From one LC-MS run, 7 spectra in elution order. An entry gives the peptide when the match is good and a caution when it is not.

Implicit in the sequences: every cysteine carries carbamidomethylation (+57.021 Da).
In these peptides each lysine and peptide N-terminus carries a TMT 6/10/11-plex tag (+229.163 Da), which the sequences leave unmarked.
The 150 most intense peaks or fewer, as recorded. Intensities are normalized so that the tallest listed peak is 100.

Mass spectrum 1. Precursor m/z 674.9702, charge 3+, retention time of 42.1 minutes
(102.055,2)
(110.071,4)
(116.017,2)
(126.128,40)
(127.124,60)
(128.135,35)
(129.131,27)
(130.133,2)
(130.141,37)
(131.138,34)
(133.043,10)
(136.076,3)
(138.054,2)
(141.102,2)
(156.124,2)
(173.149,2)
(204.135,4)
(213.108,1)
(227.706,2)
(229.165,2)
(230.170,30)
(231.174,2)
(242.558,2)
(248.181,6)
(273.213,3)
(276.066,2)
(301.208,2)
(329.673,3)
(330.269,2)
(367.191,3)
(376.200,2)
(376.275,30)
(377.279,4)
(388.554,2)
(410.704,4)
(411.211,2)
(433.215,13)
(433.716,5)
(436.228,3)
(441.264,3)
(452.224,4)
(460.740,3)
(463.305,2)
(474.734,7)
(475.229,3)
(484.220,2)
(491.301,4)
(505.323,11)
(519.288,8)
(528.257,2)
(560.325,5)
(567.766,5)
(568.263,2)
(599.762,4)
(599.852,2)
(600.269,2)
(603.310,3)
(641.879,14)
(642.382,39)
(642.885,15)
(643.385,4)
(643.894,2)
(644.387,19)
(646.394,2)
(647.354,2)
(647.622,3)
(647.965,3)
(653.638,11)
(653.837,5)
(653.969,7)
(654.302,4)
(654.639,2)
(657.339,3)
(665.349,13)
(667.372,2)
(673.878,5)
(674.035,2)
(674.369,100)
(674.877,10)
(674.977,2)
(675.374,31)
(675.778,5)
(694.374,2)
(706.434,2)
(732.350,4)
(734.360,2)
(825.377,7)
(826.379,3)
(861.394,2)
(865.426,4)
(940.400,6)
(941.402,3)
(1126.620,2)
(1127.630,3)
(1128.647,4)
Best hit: unidentified

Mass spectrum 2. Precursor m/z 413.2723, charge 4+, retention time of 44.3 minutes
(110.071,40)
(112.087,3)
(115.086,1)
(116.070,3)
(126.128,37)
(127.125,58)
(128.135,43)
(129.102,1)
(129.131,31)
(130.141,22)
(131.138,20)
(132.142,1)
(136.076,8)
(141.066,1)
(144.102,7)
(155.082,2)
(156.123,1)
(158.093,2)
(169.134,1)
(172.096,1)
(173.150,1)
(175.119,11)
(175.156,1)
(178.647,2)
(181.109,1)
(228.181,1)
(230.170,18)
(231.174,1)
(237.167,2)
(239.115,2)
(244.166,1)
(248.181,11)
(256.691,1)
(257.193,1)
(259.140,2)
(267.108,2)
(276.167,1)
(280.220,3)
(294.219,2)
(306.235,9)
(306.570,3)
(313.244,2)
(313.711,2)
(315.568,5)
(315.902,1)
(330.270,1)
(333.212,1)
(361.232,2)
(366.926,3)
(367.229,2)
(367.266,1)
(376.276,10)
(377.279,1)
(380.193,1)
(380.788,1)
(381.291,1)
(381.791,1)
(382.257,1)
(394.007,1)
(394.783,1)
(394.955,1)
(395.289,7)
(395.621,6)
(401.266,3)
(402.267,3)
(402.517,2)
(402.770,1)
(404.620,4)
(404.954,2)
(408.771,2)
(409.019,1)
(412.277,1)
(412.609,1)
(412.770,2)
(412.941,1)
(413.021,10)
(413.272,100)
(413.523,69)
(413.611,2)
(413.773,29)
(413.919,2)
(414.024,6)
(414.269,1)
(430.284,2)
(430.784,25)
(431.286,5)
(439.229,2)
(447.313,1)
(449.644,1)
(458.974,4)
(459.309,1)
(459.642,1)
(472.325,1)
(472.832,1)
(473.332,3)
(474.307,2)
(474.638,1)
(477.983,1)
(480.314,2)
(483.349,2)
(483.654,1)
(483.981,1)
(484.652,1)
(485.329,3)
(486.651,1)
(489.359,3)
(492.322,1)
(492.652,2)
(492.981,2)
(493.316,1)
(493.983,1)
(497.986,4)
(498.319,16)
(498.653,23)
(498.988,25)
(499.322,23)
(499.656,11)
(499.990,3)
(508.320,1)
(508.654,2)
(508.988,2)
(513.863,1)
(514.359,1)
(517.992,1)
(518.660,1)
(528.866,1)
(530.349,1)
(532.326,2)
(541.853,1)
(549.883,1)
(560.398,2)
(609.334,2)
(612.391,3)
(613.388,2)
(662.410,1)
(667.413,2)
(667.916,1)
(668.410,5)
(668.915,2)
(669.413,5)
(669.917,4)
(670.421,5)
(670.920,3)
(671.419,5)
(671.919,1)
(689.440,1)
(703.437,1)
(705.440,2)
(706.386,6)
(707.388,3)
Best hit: KKPGIYTR, strong, 90%
Modifications: only the fixed ones
Precursor error: +0.2 ppm
Matched intensity: 56%
Stretches of unproven order: none
Assignments:
- y1, 175.119
- y2, 276.167
- y3, 439.229
- y5, 609.334
- y6, 706.386
- y7^2+, 532.326
- b1^2+, 294.219
- b2^3+, 315.568
- b4^2+, 549.883
- b4^3+, 366.926
- b5^3+, 404.620
- b6^3+, 458.974
- b7^3+, 492.652
- y1-NH3, 158.093
- y2-NH3, 259.140
- precursor-H2O^4+, 408.771
- precursor-NH3^4+, 409.019
- precursor^4+, 413.272
- imm(R-NH3), 112.087
- imm(Y), 136.076
- whole tag, 230.170
- reporter, 126.128
- reporter, 127.125
- reporter, 128.135
- reporter, 129.131
- reporter, 130.141
- reporter, 131.138
- reporter 13C, 132.142
- whole tag 13C, 231.174
- b2^3+ 13C, 315.902
- b5^3+ 13C, 404.954
- precursor^4+ 13C, 413.523
- precursor^4+ 13C2, 413.773
- precursor^4+ 13C3, 414.024
- b6^3+ 13C, 459.309
- b6^3+ 13C2, 459.642
- y6 13C, 707.388

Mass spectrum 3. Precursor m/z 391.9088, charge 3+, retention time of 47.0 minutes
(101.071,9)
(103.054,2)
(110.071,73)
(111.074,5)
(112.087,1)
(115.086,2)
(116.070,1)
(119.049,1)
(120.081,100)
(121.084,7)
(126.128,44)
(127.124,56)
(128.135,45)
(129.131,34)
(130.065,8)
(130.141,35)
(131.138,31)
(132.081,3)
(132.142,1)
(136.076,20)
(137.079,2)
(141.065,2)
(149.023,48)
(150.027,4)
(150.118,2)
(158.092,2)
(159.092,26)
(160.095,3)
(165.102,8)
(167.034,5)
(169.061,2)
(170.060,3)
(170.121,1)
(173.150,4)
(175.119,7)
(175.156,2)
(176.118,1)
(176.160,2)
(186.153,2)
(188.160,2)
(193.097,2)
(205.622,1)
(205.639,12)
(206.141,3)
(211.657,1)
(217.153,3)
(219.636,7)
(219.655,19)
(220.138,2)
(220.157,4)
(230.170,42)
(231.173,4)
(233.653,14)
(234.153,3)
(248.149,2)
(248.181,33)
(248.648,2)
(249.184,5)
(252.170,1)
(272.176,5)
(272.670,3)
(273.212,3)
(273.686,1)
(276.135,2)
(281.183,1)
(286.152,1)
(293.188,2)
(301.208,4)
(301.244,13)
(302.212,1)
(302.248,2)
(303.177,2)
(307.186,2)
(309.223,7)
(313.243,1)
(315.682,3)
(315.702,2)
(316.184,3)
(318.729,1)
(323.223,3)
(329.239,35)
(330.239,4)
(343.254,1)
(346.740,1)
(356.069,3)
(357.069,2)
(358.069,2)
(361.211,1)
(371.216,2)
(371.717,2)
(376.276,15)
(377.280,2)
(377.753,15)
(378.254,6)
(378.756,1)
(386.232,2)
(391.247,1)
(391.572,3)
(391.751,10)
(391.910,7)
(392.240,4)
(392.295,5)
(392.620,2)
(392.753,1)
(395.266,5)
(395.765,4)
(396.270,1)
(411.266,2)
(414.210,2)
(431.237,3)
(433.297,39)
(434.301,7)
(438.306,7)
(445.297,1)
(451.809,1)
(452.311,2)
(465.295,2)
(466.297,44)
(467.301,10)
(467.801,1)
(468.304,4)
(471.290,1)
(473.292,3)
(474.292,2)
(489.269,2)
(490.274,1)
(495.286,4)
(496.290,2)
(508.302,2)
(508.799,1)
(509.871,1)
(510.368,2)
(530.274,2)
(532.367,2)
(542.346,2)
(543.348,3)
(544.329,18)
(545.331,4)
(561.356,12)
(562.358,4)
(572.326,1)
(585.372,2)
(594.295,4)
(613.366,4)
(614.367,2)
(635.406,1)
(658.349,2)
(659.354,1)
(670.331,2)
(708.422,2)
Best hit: no reliable match

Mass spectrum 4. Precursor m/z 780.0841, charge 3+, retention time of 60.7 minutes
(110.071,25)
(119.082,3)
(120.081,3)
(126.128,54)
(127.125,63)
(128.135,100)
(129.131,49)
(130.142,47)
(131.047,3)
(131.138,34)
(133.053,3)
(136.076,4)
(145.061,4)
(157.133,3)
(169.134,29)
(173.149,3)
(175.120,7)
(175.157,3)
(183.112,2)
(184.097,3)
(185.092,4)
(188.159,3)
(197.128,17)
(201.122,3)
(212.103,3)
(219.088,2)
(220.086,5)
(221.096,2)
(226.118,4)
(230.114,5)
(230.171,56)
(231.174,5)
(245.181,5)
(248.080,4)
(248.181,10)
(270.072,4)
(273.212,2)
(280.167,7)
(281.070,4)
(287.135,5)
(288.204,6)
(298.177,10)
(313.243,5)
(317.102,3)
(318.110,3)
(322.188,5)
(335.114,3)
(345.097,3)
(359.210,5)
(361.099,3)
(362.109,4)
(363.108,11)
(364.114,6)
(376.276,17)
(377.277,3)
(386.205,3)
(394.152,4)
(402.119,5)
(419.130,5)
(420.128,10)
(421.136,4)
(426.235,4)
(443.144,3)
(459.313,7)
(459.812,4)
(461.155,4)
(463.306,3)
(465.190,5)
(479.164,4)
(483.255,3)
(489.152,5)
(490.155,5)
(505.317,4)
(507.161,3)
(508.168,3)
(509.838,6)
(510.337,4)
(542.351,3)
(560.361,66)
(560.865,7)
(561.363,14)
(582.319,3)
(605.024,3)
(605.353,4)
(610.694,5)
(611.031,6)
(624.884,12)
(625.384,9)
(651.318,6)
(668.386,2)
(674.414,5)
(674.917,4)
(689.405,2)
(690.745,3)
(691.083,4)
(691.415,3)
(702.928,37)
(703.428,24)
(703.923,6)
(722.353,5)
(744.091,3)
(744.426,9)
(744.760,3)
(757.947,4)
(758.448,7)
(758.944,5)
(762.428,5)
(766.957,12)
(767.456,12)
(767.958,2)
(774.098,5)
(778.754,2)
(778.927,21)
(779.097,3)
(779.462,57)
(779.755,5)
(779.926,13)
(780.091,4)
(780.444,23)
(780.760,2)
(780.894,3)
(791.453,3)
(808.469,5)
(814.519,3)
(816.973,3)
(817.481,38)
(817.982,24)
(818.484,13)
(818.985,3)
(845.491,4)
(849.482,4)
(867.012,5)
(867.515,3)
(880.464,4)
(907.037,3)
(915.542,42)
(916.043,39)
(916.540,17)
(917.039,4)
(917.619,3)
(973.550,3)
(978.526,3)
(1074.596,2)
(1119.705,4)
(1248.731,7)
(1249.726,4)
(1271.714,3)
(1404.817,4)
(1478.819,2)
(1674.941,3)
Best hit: no peptide assigned

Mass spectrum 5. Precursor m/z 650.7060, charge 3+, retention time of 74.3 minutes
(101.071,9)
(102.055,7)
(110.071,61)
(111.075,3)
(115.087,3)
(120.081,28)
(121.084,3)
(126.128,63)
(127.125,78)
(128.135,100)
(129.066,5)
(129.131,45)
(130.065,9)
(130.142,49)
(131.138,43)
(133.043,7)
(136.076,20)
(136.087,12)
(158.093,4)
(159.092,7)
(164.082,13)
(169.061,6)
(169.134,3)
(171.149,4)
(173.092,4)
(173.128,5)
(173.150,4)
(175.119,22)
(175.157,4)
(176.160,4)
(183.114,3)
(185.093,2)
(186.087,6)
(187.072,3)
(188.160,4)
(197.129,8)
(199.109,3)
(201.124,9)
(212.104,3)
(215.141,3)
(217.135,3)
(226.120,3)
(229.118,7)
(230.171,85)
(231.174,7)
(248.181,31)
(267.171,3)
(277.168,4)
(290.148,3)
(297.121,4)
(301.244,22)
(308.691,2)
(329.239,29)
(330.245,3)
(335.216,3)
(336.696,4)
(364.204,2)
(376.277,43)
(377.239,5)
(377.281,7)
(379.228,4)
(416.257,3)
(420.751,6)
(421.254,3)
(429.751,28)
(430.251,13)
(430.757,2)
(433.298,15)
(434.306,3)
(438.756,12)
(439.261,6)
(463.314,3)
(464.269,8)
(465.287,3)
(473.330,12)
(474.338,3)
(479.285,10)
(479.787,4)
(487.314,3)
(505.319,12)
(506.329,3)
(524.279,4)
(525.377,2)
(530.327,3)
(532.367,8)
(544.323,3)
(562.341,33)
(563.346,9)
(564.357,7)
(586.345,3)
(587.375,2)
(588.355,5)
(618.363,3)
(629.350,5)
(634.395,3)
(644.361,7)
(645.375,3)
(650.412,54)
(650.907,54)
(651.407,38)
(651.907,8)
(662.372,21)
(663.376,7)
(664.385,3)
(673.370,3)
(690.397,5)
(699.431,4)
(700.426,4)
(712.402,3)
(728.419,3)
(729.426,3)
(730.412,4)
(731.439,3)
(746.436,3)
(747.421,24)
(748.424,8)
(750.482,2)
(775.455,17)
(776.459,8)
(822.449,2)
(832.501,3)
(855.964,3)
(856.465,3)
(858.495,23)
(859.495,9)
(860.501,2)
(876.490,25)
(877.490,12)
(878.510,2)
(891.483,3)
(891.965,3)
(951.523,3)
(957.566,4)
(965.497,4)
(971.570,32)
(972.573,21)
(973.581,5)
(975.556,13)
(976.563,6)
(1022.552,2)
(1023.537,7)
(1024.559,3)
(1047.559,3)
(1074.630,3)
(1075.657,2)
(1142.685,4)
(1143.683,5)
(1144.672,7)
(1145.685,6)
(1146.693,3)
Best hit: FSPTITVVEGQGEK, very strong, 99%
Modifications: only the fixed ones
Precursor error: +4.4 ppm
Matched intensity: 47%
Stretches of unproven order: P3-T4, T6-V8
Assignments:
- y1, 376.277
- y2, 505.319
- y3, 562.341
- y4, 690.397
- y5, 747.421
- b1, 377.239
- b2, 464.269
- b4, 662.372
- b5, 775.455
- b8, 1074.630
- y2-H2O, 487.314
- y3-H2O, 544.323
- y4-NH3, 673.370
- y4-H2O^2+, 336.696
- b4-H2O, 644.361
- b6-H2O, 858.495
- b7-H2O, 957.566
- precursor^2+, 975.556
- imm(Q), 101.071
- imm(E), 102.055
- imm(F), 120.081
- whole tag, 230.171
- reporter, 126.128
- reporter, 127.125
- reporter, 128.135
- reporter, 129.131
- reporter, 130.142
- reporter, 131.138
- imm(F) 13C, 121.084
- whole tag 13C, 231.174
- y1 13C, 377.281
- y3 13C, 563.346
- b4 13C, 663.376
- b4 13C2, 664.385
- y5 13C, 748.424
- b5 13C, 776.459
- b6-H2O 13C, 859.495
- b6-H2O 13C2, 860.501

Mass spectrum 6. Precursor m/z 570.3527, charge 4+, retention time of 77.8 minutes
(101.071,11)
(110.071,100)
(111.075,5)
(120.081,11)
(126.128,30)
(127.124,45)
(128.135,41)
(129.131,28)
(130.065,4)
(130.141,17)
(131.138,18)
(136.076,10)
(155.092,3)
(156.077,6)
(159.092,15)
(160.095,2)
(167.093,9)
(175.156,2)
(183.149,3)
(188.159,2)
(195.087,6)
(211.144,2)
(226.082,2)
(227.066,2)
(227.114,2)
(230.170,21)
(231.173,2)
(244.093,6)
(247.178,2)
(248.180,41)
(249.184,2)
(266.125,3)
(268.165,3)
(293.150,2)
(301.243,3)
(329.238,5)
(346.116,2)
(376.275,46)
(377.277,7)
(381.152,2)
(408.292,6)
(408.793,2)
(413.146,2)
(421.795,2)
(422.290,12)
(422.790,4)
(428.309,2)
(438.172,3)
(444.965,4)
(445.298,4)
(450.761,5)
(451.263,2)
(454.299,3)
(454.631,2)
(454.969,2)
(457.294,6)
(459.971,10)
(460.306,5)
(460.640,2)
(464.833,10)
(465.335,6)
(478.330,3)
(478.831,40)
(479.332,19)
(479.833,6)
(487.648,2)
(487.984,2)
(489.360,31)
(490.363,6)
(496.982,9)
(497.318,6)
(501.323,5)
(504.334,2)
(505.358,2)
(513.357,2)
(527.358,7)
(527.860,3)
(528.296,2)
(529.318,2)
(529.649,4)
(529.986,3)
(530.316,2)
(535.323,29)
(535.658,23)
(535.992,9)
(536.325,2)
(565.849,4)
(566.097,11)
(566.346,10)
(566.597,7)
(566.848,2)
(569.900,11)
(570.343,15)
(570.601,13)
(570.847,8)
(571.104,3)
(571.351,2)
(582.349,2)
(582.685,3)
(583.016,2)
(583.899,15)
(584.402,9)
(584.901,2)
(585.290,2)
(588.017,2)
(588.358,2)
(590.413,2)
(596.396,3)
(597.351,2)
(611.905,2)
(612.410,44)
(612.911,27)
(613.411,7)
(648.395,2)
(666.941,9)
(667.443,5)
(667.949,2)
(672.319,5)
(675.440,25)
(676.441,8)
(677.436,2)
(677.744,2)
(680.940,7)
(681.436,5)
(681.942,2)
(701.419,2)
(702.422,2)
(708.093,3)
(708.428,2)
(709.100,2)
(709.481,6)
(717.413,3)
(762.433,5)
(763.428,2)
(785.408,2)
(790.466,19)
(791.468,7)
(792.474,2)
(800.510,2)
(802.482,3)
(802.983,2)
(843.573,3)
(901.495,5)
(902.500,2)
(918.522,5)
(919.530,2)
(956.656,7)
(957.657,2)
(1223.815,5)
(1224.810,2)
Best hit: none found

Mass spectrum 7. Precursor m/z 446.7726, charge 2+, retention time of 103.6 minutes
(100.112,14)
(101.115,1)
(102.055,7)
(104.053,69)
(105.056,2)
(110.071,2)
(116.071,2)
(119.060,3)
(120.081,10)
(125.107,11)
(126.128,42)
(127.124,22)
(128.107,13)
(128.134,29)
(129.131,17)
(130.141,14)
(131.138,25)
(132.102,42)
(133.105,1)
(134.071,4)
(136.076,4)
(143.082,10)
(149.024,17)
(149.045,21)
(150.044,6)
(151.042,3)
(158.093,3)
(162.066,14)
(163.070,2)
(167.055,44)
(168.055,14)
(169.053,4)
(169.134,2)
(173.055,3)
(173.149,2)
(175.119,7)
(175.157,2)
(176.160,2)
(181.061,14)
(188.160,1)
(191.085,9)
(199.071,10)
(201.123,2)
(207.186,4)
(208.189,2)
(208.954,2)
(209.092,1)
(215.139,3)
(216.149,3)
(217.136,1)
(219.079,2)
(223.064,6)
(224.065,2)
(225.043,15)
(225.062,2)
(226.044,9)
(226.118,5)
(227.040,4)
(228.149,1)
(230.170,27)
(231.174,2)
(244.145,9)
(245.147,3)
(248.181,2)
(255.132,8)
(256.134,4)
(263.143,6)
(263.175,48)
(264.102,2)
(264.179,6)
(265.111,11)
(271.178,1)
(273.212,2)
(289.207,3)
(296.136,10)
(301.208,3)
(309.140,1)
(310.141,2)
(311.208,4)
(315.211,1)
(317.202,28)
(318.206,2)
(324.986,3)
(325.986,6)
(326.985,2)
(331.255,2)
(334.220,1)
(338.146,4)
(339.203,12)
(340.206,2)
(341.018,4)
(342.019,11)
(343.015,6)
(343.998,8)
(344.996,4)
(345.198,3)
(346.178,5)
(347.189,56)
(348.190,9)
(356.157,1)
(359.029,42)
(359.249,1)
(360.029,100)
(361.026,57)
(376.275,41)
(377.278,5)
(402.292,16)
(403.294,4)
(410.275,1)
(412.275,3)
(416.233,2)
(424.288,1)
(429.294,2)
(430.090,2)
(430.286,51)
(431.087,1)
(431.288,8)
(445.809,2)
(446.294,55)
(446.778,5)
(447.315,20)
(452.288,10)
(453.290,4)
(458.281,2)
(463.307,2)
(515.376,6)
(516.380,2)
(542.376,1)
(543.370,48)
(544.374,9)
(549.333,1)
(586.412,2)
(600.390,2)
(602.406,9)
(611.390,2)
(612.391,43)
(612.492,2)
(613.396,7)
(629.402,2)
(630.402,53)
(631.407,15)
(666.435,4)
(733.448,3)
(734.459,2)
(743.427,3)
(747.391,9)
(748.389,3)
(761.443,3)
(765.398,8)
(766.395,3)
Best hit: unknown

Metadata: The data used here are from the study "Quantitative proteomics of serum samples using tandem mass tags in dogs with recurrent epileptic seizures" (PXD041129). The analysed material came from Canis lupus. Experimental condition: material: serum. Peptides were generated by digestion with trypsin. Source instrument: Q Exactive.